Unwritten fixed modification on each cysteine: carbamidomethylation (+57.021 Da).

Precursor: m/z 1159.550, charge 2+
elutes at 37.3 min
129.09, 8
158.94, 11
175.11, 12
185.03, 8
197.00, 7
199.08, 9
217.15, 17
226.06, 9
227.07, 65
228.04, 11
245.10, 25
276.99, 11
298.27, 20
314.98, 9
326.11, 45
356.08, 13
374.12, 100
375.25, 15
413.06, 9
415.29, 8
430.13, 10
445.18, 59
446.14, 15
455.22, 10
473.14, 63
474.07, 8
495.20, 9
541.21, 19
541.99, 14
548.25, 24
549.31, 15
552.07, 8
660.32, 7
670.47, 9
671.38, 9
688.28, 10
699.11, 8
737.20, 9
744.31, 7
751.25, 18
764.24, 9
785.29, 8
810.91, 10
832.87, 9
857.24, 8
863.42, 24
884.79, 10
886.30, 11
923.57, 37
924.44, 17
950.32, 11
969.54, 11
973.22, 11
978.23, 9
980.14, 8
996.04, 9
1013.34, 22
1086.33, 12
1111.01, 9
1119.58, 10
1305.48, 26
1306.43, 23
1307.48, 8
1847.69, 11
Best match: FPEVPEWQPDDDVTDFILR
Probability: 99%
Modifications: none
Intensity explained: 56%
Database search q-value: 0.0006
From protein: DNA-directed RNA polymerase I subunit RPA2 (Polr1B, P20028)
Residues: 311-329
Taxon: Drosophila melanogaster
Neutral mass: 2317.085 Da
Order not fixed by the main ion series: F1-P2, P5-E6, W7-Q8, P9-D12, T14-D15, F16-L18
Assignments: [(175.11, "y1"), (548.25, "y4"), (764.24, "y6"), (863.42, "y7"), (1305.48, "y11"), (923.57, "y15^2"), (973.22, "y16^2"), (245.10, "b2"), (374.12, "b3"), (473.14, "b4"), (699.11, "b6"), (1013.34, "b8"), (227.07, "b2-H2O"), (356.08, "b3-H2O"), (455.22, "b4-H2O"), (552.07, "b5-H2O"), (217.15, "a2"), (445.18, "a4"), (857.24, "a7"), (158.94, "immonium W"), (375.25, "b3 M+1"), (474.07, "b4 M+1"), (1306.43, "y11 M+1")]

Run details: Species in the dataset: Drosophila melanogaster and Homo sapiens. Cleavage enzyme: trypsin. The instrument used was Orbitrap Fusion. Expect fragment mass errors of up to 0.5 m/z.